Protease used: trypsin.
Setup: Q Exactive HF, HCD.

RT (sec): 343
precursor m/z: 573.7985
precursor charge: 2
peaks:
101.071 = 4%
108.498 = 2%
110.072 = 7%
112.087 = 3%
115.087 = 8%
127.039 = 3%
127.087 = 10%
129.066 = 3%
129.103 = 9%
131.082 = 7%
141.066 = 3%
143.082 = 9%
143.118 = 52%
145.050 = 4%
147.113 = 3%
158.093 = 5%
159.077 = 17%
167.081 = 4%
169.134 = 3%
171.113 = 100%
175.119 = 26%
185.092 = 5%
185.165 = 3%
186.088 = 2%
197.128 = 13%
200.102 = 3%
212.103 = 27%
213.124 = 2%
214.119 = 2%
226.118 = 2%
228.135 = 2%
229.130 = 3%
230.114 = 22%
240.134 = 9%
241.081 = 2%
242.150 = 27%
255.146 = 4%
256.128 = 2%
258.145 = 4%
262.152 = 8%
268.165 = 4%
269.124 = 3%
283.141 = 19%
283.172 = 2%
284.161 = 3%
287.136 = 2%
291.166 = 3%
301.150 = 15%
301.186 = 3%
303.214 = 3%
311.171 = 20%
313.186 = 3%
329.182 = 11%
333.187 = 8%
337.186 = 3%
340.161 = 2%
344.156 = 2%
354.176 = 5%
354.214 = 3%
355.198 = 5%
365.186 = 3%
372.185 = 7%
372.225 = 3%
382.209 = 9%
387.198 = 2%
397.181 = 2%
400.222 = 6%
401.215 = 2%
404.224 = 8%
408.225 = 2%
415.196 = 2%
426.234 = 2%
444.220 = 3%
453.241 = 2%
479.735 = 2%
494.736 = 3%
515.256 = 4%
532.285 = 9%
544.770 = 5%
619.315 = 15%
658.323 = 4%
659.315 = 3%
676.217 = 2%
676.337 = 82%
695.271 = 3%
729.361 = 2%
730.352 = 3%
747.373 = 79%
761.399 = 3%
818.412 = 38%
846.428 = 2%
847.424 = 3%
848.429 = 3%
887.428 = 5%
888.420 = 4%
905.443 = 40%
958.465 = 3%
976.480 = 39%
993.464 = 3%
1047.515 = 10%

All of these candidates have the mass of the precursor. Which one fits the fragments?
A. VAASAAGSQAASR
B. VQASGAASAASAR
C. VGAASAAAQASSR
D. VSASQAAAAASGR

Answer: A
The matched b and y ions number 16 for A, 7 for B, 7 for C and 4 for D.

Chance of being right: 0.99
Identified fragments:
- 175.119: y1
- 262.152: y2
- 333.187: y3
- 404.224: y4
- 532.285: y5
- 619.315: y6
- 676.337: y7
- 747.373: y8
- 818.412: y9
- 905.443: y10
- 976.480: y11
- 1047.515: y12
- 171.113: b2
- 242.150: b3
- 329.182: b4
- 400.222: b5
- 158.093: y1-NH3
- 387.198: y4-NH3
- 515.256: y5-NH3
- 658.323: y7-H2O
- 659.315: y7-NH3
- 729.361: y8-H2O
- 730.352: y8-NH3
- 365.186: y8-H2O++
- 887.428: y10-H2O
- 888.420: y10-NH3
- 444.220: y10-H2O++
- 958.465: y11-H2O
- 479.735: y11-H2O++
- 311.171: b4-H2O
- 382.209: b5-H2O
- 453.241: b6-H2O
- 143.118: a2
- 301.186: a4
- 372.225: a5
- 115.087: internal-AA-CO
- 129.066: internal-AG
- 131.082: internal-AS-CO
- 141.066: internal-AS-H2O
- 143.082: internal-AA
- 159.077: internal-AS
- 200.102: internal-QA
- 212.103: internal-AAS-H2O
- 230.114: internal-AAS
- 269.124: internal-SQA-H2O
- 287.136: internal-SQA
- 301.150: internal-AASA
- 344.156: internal-AGSQ
- 101.071: imm Q
- 112.087: imm R-NH3